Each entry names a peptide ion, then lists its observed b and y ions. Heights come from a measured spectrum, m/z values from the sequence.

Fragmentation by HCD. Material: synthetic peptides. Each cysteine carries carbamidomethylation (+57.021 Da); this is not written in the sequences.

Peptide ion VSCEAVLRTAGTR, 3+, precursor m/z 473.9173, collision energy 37
175.119	300	y(1)
187.108	80	b(2)
276.167	40	y(2)
333.188	30	y(3)
387.733	60	y(7)++
404.225	40	y(4)
437.267	70	y(8)++
458.239	10	b(8)++
472.785	360	y(9)++
505.273	90	y(5)
537.307	340	y(10)++
547.218	10	b(5)
617.322	500	y(11)++
660.838	999	y(12)++

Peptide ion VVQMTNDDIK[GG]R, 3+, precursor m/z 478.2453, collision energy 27
175.119	430	y(1)
199.144	839	b(2)
265.674	70	y(3)++
327.203	360	b(3)
380.701	60	y(5)++
417.257	769	y(2)
437.723	130	y(6)++
458.243	60	b(4)
488.246	390	y(7)++
530.341	509	y(3)
553.767	390	y(8)++
559.291	40	b(5)
617.796	380	y(9)++
645.368	609	y(4)
667.330	150	y(10)++
760.395	559	y(5)
874.438	609	y(6)
903.388	40	b(8)
975.485	999	y(7)
1106.526	320	y(8)

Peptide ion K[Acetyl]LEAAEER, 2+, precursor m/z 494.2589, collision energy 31
175.119	90	y(1)
284.197	200	b(2)
304.162	100	y(2)
413.239	130	b(3)
433.204	60	y(3)
504.241	130	y(4)
575.278	340	y(5)
704.321	999	y(6)
817.405	300	y(7)

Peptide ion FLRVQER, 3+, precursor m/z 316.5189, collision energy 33
175.119	509	y(1)
304.162	80	y(2)
344.198	290	y(5)++
400.741	999	y(6)++
417.261	30	b(3)
432.220	160	y(3)
531.289	400	y(4)
644.388	120	b(5)

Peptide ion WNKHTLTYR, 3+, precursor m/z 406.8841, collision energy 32
175.119	809	y(1)
301.130	30	b(2)
334.169	30	b(5)++
338.182	300	y(2)
395.714	410	y(6)++
429.224	20	b(3)
439.230	999	y(3)
441.235	160	b(7)++
459.761	30	y(7)++
516.783	90	y(8)++
552.314	719	y(4)
653.362	969	y(5)
667.331	20	b(5)
790.421	529	y(6)

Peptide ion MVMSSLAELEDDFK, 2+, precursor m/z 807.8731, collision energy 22
147.113	87	y(1)
231.116	799	b(2)
294.181	112	y(2)
362.157	262	b(3)
409.208	62	y(3)
449.189	150	b(4)
524.235	200	y(4)
536.221	87	b(5)
627.298	12	y(11)++
649.305	225	b(6)
653.278	262	y(5)
692.819	575	y(12)++
720.342	162	b(7)
742.353	75	y(13)++
766.362	337	y(6)
849.384	175	b(8)
895.404	549	y(7)
962.469	100	b(9)
966.441	999	y(8)
1079.526	362	y(9)
1091.511	87	b(10)
1166.558	412	y(10)
1206.538	12	b(11)
1253.590	575	y(11)
1321.565	37	b(12)
1384.630	612	y(12)
1468.633	12	b(13)

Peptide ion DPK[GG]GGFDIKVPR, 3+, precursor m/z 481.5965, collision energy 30
175.119	71	y(1)
213.087	35	b(2)
250.171	212	y(4)++
272.172	247	y(2)
306.713	999	y(5)++
358.672	24	b(6)++
364.227	47	y(6)++
371.240	623	y(3)
437.761	47	y(7)++
455.225	294	b(3)
466.272	117	y(8)++
494.782	987	y(9)++
499.335	529	y(4)
512.246	35	b(4)
569.268	12	b(5)
612.419	82	y(5)
615.851	294	y(10)++
664.378	176	y(11)++
716.336	329	b(6)
727.446	47	y(6)
831.363	153	b(7)
944.447	24	b(8)
988.557	35	y(9)

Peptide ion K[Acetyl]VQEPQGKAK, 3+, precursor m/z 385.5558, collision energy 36
147.113	769	y(1)
218.150	749	y(2)
270.181	809	b(2)
314.692	370	y(6)++
346.245	110	y(3)
398.240	709	b(3)
403.266	999	y(4)
527.282	180	b(4)
531.325	140	y(5)
628.378	480	y(6)

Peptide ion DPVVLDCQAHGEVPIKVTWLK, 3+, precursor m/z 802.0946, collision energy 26
147.113	43	y(1)
213.087	195	b(2)
260.197	43	y(2)
312.155	695	b(3)
411.224	304	b(4)
446.276	22	y(3)
492.816	87	y(8)++
524.308	87	b(5)
542.350	65	y(9)++
547.324	65	y(4)
646.392	22	y(5)
661.296	43	b(12)++
703.911	87	y(12)++
710.830	22	b(13)++
774.487	22	y(6)
803.459	22	y(14)++
883.475	174	y(15)++
940.988	456	y(16)++
984.624	152	y(8)
997.530	999	y(17)++
1047.064	782	y(18)++
1096.598	130	y(19)++
1269.757	43	y(11)
1321.584	43	b(12)
1406.815	22	y(12)
1420.653	43	b(13)

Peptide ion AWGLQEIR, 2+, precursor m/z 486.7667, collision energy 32
175.119	70	y(1)
258.124	200	b(2)
288.203	120	y(2)
315.145	80	b(3)
417.246	50	y(3)
545.304	160	y(4)
658.388	80	y(5)
715.410	999	y(6)
901.489	10	y(7)

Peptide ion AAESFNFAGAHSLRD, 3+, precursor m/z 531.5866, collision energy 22
134.045	30	y(1)
143.081	390	b(2)
272.124	110	b(3)
359.156	50	b(4)
378.193	80	y(7)++
413.712	90	y(8)++
487.246	110	y(9)++
490.262	30	y(4)
544.268	270	y(10)++
617.802	340	y(11)++
627.321	20	y(5)
652.307	20	b(13)++
661.318	879	y(12)++
725.839	999	y(13)++
755.379	40	y(7)
761.358	110	y(14)++
826.417	30	y(8)

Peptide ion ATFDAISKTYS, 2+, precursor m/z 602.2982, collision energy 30
106.050	200	y(1)
173.092	669	b(2)
269.113	310	y(2)
320.160	20	b(3)
370.161	80	y(3)
417.721	30	b(8)++
435.187	320	b(4)
468.245	20	b(9)++
498.256	300	y(4)
506.225	250	b(5)
516.256	70	y(9)++
585.288	999	y(5)
619.309	100	b(6)
698.372	500	y(6)
706.341	50	b(7)
769.409	509	y(7)
834.436	50	b(8)
884.436	490	y(8)
935.483	340	b(9)
1031.504	250	y(9)
1098.547	30	b(10)
1132.552	20	y(10)

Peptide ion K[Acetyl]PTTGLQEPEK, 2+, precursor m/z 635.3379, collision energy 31
147.113	150	y(1)
268.166	679	b(2)
276.155	60	y(2)
369.213	280	b(3)
373.208	869	y(3)
451.235	30	y(8)++
470.261	120	b(4)
501.759	10	y(9)++
502.251	170	y(4)
527.282	40	b(5)
550.285	699	y(10)++
630.309	190	y(5)
640.366	90	b(6)
743.393	100	y(6)
768.425	100	b(7)
800.415	569	y(7)
897.468	170	b(8)
901.463	599	y(8)
1002.510	889	y(9)
1099.563	999	y(10)
1123.563	30	b(10)